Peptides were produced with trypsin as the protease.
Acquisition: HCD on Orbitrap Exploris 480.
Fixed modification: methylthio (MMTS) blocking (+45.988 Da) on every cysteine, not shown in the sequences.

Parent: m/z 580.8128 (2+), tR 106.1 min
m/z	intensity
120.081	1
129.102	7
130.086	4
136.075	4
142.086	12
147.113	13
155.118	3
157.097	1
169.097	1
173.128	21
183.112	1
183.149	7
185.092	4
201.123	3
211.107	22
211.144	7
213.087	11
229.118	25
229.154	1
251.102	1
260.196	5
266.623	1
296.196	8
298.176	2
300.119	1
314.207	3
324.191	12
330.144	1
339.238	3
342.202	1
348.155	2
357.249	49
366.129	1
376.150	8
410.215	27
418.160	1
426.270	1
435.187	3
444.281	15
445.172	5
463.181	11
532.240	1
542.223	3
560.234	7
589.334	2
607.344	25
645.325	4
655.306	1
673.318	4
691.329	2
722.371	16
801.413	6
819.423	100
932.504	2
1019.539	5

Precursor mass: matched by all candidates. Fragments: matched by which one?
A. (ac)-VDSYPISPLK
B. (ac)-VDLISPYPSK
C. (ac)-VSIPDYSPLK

C
Count the b and y ions that match: 6 for A, 3 for B and 13 for C.

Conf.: 99%
Assigned peaks: y1-H2O at 129.102, y1-NH3 at 130.086, immonium Y at 136.075, b1 at 142.086, y1 at 147.113, SP-CO internal at 157.097, IP-CO internal at 183.149, SP internal at 185.092, a2 at 201.123, b2-H2O at 211.107, IP internal at 211.144, PD internal at 213.087, b2 at 229.118, YS internal at 251.102, y2 at 260.196, SIP internal at 298.176, a3 at 314.207, b3-H2O at 324.191, YSP-H2O internal at 330.144, y3-H2O at 339.238, b3 at 342.202, YSP internal at 348.155, y3 at 357.249, DYS internal at 366.129, PDY internal at 376.150, y7^2 at 410.215, y4-H2O at 426.270, y4 at 444.281, PDYS internal at 463.181, PDYSP internal at 560.234, y5-H2O at 589.334, y5 at 607.344, PDYSPL internal at 673.318, y6 at 722.371, y7-H2O at 801.413, y7 at 819.423, y8 at 932.504, y9 at 1019.539